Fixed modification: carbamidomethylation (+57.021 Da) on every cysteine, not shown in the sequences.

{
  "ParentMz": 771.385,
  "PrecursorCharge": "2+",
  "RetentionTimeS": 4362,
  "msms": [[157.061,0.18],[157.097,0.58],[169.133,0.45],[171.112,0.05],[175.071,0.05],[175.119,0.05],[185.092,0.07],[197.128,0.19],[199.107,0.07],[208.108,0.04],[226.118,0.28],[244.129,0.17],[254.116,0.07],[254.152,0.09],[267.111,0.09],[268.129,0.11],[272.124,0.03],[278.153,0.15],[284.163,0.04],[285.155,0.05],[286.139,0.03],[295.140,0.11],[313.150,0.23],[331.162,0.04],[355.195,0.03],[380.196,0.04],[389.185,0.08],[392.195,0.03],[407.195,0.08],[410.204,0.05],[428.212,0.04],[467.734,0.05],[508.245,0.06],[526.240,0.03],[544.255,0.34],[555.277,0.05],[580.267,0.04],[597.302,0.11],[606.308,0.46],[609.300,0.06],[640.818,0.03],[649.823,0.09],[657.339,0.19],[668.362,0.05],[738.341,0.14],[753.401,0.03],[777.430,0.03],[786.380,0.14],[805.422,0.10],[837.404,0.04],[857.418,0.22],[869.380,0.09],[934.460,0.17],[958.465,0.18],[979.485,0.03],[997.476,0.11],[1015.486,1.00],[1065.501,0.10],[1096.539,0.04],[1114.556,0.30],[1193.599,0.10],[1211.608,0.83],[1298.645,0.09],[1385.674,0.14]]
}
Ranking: {"GVSSPVGTAELHEMK": "99%"}
Backbone bonds with an ion: 12 of 14 | Protein: Copper chaperone PCu(A)C (Rmet_0137, Q1LS53) | Protein positions: 64-78 | Protein's organism: Cupriavidus metallidurans | Observed mass: 1540.755 Da
Peak labels: int. SS-H2O (157.061), b2 (157.097), int. PV-CO (169.133), int. SS (175.071), int. SP (185.092), int. PV (197.128), b3-H2O (226.118), b3 (244.129), int. SSP-H2O (254.116), int. PVG (254.152), int. HE (267.111), int. SSP (272.124), y2 (278.153), b4-H2O (313.150), b4 (331.162), int. PVGT (355.195), int. ELH (380.196), y3-H2O (389.185), y3 (407.195), b5-H2O (410.204), b5 (428.212), y9^2 (508.245), y4-H2O (526.240), y4 (544.255), int. PVGTAE (555.277), y11-H2O^2 (597.302), y11^2 (606.308), y12-H2O^2 (640.818), y12^2 (649.823), y5 (657.339), y6 (786.380), y7 (857.418), y8 (958.465), y9-H2O (997.476), y9 (1015.486), y10-H2O (1096.539), y10 (1114.556), y11-H2O (1193.599), y11 (1211.608), y12 (1298.645), y13 (1385.674)

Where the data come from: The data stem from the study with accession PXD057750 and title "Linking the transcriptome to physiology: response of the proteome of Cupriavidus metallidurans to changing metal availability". The sample is from Cupriavidus metallidurans CH34. The enzyme used for digestion was trypsin. Peptides were fragmented with HCD and the spectra were recorded on Orbitrap Exploris 480.